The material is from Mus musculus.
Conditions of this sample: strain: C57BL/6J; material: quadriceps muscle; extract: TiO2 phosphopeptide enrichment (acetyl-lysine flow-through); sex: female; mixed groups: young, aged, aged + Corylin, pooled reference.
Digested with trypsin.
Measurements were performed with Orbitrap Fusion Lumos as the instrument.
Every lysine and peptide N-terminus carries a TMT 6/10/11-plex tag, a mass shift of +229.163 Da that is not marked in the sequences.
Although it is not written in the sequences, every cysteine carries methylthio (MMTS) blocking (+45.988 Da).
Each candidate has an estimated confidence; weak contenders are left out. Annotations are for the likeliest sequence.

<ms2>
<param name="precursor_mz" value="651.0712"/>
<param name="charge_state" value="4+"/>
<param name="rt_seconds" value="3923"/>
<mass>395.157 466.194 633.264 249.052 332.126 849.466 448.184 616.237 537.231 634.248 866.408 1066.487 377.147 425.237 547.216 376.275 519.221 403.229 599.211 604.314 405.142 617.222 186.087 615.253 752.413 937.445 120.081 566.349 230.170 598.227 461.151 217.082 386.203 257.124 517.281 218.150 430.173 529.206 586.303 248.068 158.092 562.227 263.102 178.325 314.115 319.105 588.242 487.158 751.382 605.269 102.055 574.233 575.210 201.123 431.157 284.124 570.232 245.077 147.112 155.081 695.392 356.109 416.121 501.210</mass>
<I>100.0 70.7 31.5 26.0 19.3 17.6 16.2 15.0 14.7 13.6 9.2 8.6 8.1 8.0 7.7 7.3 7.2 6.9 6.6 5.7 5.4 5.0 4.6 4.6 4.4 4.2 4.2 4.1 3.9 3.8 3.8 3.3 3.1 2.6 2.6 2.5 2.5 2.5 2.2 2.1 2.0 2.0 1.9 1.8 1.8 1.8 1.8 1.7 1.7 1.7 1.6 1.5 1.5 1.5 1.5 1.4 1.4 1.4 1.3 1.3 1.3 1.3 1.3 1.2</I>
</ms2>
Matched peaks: imm(E) = 102.055; imm(F) = 120.081; intact tag = 230.170; y(1) = 376.275; y(5)^2+ = 425.237; b(3) = 517.281; y(2) = 566.349; b(4)-H2O = 586.303; b(4) = 604.314; y(3) = 695.392; b(5) = 751.382; y(4) = 752.413; y(5) = 849.466; b(6) = 866.408; b(7) = 937.445; b(8) = 1066.487
Candidate peptides:
1. ESASFDAEISEEDIPGEW(+3.99)K - fairly high, 90%
Mods: oxidation to kynurenine on W18; Calculated mass: 2600.2536 Da; Explained intensity: 17%; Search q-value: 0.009; Source protein: Titin (Ttn, A2ASS6); Taxon: Mus musculus; Stretches of unproven order: E1-A3, I9-I14